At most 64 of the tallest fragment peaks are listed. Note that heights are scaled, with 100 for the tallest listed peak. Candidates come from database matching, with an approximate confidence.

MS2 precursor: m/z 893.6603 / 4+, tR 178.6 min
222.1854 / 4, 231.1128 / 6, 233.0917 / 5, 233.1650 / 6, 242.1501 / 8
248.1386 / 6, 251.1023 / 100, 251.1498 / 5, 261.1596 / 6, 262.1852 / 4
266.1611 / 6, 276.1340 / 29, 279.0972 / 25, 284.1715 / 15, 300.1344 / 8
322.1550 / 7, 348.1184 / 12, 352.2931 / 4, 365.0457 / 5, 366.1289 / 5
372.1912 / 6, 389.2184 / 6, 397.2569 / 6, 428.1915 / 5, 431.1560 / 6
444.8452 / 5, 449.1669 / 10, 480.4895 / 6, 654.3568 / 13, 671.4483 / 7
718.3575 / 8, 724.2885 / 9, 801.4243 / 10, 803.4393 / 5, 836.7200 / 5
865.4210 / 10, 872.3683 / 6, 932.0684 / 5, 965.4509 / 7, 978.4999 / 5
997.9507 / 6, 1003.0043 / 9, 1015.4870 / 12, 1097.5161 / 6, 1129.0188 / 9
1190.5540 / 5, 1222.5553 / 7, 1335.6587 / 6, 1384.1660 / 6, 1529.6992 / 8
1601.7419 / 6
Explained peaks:
284.1715 y2 +HK
397.2569 y3 +L
718.3575 y6 +SSM[Oxidation]
865.4210 y7 +F
978.4999 y8 +L
279.0972 b2 +DY
366.1289 b3 +S
266.1611 y2-H2O
654.3568 y6-CH4SO
801.4243 y7-CH4SO
1335.6587 y11-CH4SO
348.1184 b3-H2O
449.1669 b4-H2O
724.2885 b6-H2O
251.1023 a2
233.1650 internal FL-CO
242.1501 internal LQ
248.1386 internal FQ-CO
251.1498 internal LH
261.1596 internal FL
276.1340 internal FQ
389.2184 internal QFL
Rank 1: DYSTFQFLQWYVAEQHEEEYLFSSM[Oxidation]LHK
ID confidence: 90%
Chemical formula: C166H227N37O50S | Calculated mass: 3570.6078 Da | Precursor mass error: +1.2 ppm | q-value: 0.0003 | Protein: Ferritin (ftn, Q8KBP5) | Residues: 113-140 | Protein's organism: Chlorobaculum tepidum | Observed mass: 3570.612 Da

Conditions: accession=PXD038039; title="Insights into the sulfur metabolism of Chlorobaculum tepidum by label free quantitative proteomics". The sample was sourced from Chlorobaculum tepidum TLS. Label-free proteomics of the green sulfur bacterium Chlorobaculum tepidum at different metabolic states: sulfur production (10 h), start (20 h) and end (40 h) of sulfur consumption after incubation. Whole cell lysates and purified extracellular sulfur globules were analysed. Experimental condition: material: whole cell lysate; time: 40 hours post incubation. Protease: trypsin. Fragmentation = HCD.